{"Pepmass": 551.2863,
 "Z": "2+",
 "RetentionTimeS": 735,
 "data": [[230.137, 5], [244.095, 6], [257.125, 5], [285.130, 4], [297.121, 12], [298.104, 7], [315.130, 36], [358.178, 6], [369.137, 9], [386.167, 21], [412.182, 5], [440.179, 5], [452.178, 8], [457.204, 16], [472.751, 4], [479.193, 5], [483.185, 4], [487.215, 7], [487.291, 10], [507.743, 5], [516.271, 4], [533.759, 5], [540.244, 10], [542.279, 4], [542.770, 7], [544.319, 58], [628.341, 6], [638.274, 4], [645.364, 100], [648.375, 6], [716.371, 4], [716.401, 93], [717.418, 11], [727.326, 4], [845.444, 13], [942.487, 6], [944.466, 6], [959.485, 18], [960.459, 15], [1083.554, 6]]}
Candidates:
1. AANEATGGALAR | 0.99
Mods: none | Formula: C44H76N16O17 | Precursor error: +0.6 ppm | Intensity explained: 74% | Backbone bonds with an ion: 6 of 11 | Protein match: Probable cytosol aminopeptidase (pepA, Q9A7M9) | Organism: Caulobacter vibrioides | Measured neutral mass: 1100.558 Da
Matched peaks:
mz,ion
487.291,y5+
544.319,y6+
645.364,y7+
716.401,y8+
845.444,y9+
959.485,y10+
257.125,b3+
386.167,b4+
457.204,b5+
628.341,y7-NH3+
369.137,b4-NH3+
440.179,b5-NH3+
540.244,b6-H2O+
542.279,precursor-H2O++
542.770,precursor-NH3++
315.130,internal ANE

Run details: Sample origin: Caulobacter vibrioides NA1000. Experimental condition: strain: NA1000; medium: PYE. Digestion was done with trypsin. Instrument = timsTOF Pro.